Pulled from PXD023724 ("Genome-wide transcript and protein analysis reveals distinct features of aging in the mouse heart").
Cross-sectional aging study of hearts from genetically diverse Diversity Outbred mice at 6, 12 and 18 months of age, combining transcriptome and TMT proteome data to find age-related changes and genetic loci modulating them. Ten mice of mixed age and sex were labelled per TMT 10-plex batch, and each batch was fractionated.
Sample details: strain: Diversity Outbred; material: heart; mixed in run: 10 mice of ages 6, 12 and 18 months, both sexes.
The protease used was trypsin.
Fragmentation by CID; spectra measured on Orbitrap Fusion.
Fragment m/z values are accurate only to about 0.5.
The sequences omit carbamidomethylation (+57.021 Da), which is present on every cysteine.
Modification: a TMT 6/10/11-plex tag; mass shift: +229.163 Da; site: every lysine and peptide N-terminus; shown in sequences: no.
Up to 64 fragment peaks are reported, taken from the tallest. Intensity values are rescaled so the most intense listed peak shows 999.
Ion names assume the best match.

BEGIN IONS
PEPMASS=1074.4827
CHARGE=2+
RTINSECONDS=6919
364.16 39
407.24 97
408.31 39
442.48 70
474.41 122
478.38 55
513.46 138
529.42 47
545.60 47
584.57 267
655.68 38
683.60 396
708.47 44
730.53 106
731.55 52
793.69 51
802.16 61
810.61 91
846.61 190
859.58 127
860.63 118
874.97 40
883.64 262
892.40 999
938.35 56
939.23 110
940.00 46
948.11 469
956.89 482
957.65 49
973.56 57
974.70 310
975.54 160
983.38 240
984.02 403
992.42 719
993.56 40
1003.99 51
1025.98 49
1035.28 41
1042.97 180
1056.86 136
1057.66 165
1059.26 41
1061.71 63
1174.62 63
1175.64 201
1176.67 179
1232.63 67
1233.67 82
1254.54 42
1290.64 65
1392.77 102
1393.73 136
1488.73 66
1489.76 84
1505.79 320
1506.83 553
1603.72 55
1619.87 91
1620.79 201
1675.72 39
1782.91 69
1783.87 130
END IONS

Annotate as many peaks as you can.
y4 at 529.42, y8 at 973.56, y10 +SN at 1174.62, y14 at 1603.72, b2 +LM at 474.41, b3 +A at 545.60, b5 +GQ at 730.53, b6 +E at 859.58, b7 +D at 974.70, b8 +S at 1061.71, b9 +N at 1175.64, b10 +G at 1232.63, b11 +C at 1392.77, b12 +I at 1505.79, b13 +N at 1619.87, b14 +Y at 1782.91, b4-H2O at 584.57, b12-NH3 at 1488.73, b5 iso1 at 731.55, b7 iso1 at 975.54, b9 iso1 at 1176.67

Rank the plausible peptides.
LMAGQEDSNGCINYEAF
Confidence in the match: near certain, 99%